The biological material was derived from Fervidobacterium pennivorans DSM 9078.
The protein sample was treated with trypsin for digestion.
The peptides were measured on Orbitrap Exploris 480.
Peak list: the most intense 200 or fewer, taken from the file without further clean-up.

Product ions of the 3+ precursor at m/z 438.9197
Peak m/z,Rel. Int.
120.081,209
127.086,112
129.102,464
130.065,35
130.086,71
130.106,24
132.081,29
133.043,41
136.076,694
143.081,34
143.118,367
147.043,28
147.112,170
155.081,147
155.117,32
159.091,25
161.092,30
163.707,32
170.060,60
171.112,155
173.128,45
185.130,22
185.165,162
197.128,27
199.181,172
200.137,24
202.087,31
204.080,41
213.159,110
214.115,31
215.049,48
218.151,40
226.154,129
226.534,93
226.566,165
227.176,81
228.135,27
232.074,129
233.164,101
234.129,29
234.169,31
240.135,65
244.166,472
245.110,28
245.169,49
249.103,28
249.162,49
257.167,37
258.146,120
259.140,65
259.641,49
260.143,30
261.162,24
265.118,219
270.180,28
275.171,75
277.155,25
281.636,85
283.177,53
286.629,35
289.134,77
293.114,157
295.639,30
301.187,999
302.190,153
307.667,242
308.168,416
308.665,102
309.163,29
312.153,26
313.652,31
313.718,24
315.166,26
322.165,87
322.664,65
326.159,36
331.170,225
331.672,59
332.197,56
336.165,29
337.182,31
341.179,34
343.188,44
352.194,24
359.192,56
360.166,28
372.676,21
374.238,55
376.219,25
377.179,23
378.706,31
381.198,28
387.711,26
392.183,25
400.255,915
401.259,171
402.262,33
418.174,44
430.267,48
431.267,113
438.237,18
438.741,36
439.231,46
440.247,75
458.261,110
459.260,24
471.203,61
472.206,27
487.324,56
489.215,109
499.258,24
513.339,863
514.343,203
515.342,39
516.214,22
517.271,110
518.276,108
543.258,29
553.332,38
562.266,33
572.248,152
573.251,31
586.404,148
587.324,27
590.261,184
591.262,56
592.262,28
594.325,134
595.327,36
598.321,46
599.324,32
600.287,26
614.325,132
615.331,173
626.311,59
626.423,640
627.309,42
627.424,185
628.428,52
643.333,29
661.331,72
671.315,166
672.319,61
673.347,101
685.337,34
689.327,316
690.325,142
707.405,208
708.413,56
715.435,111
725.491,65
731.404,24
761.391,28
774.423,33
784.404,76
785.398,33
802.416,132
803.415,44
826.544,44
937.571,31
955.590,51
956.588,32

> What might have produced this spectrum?
AC[+57.0215]KETVIIVGPK
Assignment confidence: 99%

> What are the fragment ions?
301.187 y3 | 400.255 y4 | 513.339 y5 | 626.423 y6 | 244.166 y2 | 129.102 y1-18 | 689.327 b6 | 514.343 y5 M+1 | 627.424 y6 M+1 | 590.261 b5 | 199.181 internal II-28 | 401.259 y4 M+1 | 147.112 y1 | 671.315 b6-18 | 185.165 internal VI-28 | 302.190 y3 M+1 | 572.248 b5-18 | 155.081 internal GP | 690.325 b6 M+1 | 802.416 b7 | 226.154 y2-18 | 232.074 b2 | 258.146 internal KE | 127.086 internal GP-28 | 213.159 internal VI | 458.261 internal KETV | 489.215 b4 | 227.176 internal II | 289.134 internal C[+57.0215]K | 784.404 b7-18 | 661.331 a6 | 130.086 y1-17 | 240.135 internal KE-18 | 725.491 y7 | 471.203 b4-18 | 672.319 b6-18 M+1 | 591.262 b5 M+1 | 359.192 internal KET | 283.177 y3-18 | 628.428 y6 M+2 | 955.590 y9 | 245.169 y2 M+1 | 418.174 internal C[+57.0215]KE | 803.415 b7 M+1 | 826.544 y8 | 204.080 a2 | 133.043 immonium C(cam) | 515.342 y5 M+2 | 286.629 b5-18^2 | 341.179 internal KET-18 | 562.266 a5 | 402.262 y4 M+2 | 956.588 y9 M+1 | 937.571 y9-18 | 573.251 b5-18 M+1 | 295.639 b5^2 | 336.165 b6-18^2 | 592.262 b5 M+2 | 360.166 b3 | 270.180 internal IVG | 245.110 b4^2 | 472.206 b4-18 M+1 | 459.260 internal KETV M+1 | 130.106 y1-18 M+1 | 313.718 y6^2

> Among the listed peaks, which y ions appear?
y1, y2, y3, y4, y5, y6, y7, y8 and y9.

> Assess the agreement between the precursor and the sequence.
Compared with the calculated m/z (438.9198), the error amounts to -0.3 ppm.

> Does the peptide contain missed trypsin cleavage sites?
n = 1; after K3.